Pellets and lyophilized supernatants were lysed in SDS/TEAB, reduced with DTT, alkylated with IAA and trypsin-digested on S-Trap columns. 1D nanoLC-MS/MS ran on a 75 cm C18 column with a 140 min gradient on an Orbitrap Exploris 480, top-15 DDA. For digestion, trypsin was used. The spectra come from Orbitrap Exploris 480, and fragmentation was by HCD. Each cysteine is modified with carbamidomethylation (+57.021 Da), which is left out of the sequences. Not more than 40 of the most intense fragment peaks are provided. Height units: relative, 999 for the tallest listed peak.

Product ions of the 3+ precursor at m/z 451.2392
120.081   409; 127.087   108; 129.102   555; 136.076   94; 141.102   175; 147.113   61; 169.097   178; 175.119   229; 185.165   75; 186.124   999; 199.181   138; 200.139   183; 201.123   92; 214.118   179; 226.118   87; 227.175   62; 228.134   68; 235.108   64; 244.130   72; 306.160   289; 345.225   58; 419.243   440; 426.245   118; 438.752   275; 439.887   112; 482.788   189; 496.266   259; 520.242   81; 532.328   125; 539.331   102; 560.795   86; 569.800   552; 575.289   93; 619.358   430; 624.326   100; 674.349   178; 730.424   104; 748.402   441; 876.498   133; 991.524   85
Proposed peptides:
- NVFDKESLLMR: 99%
Modified residues: none | Elemental formula: C59H98N16O18S | Calculated monoisotopic mass: 1350.6966 Da | Mass error: -0.6 ppm | Explained intensity: 67% | Measured neutral mass: 1350.696 Da | Order not fixed by the main ion series: N1-V2
Annotated peaks:
175.119	y1
306.160	y2
419.243	y3
532.328	y4
619.358	y5
748.402	y6
876.498	y7
438.752	y7²⁺
991.524	y8
496.266	y8²⁺
569.800	y9²⁺
214.118	b2
560.795	y9-H2O²⁺
186.124	a2
199.181	int. LL-CO
201.123	int. SL
227.175	int. LL
244.130	int. DK
520.242	int. FDKE
120.081	imm F